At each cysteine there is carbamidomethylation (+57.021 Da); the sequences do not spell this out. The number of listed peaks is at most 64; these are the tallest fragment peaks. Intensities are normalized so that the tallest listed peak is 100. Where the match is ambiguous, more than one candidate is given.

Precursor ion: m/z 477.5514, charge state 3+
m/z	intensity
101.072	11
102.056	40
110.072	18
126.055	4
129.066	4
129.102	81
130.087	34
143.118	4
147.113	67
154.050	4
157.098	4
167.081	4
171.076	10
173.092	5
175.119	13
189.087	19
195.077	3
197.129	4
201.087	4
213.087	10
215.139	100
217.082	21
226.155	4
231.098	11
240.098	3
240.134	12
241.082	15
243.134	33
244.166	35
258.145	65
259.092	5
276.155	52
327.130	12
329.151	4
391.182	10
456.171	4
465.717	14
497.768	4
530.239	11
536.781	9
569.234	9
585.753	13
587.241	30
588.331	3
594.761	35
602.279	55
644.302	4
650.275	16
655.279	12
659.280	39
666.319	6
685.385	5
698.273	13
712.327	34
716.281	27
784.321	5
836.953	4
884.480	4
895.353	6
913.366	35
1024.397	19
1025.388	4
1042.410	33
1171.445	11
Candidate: LEEEGRDPNDEK
P(correct): 0.99
Explained intensity: 61% | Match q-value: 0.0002 | Protein match: Long-chain-fatty-acid CoA ligase (MXAN_1528, Q1DC43) | Residues: 233-244 | Taxon: Myxococcus xanthus
Matched peaks: [(215.139, "a2"), (129.102, "y1-H2O"), (147.113, "y1"), (258.145, "y2-H2O"), (602.279, "y5"), (276.155, "y2"), (102.056, "imm. E"), (659.280, "y11++"), (594.761, "y10++"), (130.087, "y1-NH3"), (243.134, "b2"), (650.275, "y11-H2O++"), (241.082, "int(EE-H2O)"), (465.717, "y8++"), (585.753, "y10-H2O++"), (327.130, "int(DPN)"), (231.098, "int(EE-CO)"), (530.239, "y9++"), (391.182, "y3"), (213.087, "int(DP)"), (259.092, "int(EE)"), (456.171, "int(PNDE)")]

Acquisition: Organism(s): Myxococcus xanthus DK 1622. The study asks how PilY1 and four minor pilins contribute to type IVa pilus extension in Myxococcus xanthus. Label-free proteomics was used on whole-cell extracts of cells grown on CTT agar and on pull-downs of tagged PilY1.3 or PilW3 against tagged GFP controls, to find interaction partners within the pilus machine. Experimental condition: strain: DK1622 derivative. Digestion was done with trypsin. Acquisition was done on Q Exactive.